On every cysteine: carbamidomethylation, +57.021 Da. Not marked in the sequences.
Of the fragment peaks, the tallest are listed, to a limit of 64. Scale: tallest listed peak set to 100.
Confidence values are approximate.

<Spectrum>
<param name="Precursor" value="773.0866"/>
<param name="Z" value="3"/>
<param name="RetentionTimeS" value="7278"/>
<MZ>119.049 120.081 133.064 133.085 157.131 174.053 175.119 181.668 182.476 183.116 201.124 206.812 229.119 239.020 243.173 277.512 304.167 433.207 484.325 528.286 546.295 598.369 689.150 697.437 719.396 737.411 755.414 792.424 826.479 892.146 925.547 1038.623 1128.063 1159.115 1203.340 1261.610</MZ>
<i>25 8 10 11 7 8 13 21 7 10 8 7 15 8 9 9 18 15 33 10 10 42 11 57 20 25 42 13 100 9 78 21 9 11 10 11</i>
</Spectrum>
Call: LW[+3.9949]ELFVAEDATLVEVNPLVR
Confidence: high
Chemical formula: C107H169N25O32 | Precursor error: +0.6 ppm | Matched intensity: 63% | Bond coverage: 11 of 19 | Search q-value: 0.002 | Organism: Mycobacterium tuberculosis | Precursor neutral mass: 2316.238 Da | Order not shown by the fragments: L1-W2, F5-V6, A7-T11, P17-V19
Annotated peaks:
826.479 → y7
925.547 → y8
697.437 → y6
598.369 → y5
484.325 → y4
1038.623 → y9
304.167 → b2
433.207 → b3
229.119 → VE internal
792.424 → b6
175.119 → y1
1261.610 → b11-H2O
546.295 → b4
528.286 → b4-H2O
120.081 → F immonium
201.124 → VE-CO internal

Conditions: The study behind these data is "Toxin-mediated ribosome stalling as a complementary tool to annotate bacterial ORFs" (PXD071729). The sample was sourced from Mycobacterium tuberculosis H37Rv. Proteins were subjected to digestion with trypsin. MS/MS acquired on Orbitrap Eclipse.